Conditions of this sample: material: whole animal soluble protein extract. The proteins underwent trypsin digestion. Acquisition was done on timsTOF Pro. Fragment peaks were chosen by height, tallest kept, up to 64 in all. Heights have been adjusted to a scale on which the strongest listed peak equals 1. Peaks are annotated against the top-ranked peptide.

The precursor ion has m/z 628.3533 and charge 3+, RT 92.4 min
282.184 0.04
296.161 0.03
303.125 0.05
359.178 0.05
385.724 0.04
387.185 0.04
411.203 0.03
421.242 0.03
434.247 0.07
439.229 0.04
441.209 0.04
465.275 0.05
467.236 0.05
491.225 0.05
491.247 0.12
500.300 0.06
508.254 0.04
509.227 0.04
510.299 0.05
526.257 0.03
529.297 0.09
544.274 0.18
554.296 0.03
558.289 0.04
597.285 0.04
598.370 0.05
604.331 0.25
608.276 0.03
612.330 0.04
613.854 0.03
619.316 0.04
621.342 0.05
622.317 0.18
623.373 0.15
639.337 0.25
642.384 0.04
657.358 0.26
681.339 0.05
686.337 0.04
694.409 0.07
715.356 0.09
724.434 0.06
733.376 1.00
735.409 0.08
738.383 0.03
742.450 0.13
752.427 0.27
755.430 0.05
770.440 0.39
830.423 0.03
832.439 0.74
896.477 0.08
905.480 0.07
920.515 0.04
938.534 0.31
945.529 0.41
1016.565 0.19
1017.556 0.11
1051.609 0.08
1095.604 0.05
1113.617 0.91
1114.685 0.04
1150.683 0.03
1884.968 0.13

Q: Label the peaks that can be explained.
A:
mz,ion
491.247,y5
604.331,y6
733.376,y7
832.439,y8
945.529,y9
1016.565,y10
1113.617,y11
613.854,y12²⁺
544.274,b5
657.358,b6
770.440,b7
938.534,b9
1051.609,b10
1150.683,b11
715.356,y7-H2O
1095.604,y11-H2O
439.229,b4-H2O
526.257,b5-H2O
752.427,b7-H2O
920.515,b9-H2O
742.450,a7
282.184,int LPA
387.185,int LASD
623.373,int PAIVEL

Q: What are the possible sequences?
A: QLSQSLLPAIVELASDAK
Estimated confidence: 99%
Next best: none

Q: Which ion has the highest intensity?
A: The m/z 733.376 peak is y7, meaning the last 7 residues (ELASDAK), charge 1+.

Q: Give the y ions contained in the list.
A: y5, y6, y7, y8, y9, y10, y11 and y12.

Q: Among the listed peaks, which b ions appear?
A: b5, b6, b7, b9, b10 and b11.

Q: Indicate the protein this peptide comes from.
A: Protein HGH1 homolog (EDS130_LOCUS12961, A0A814E6G1, Adineta ricciae), residues 401 to 418; it is shared, with other genes numbering 7.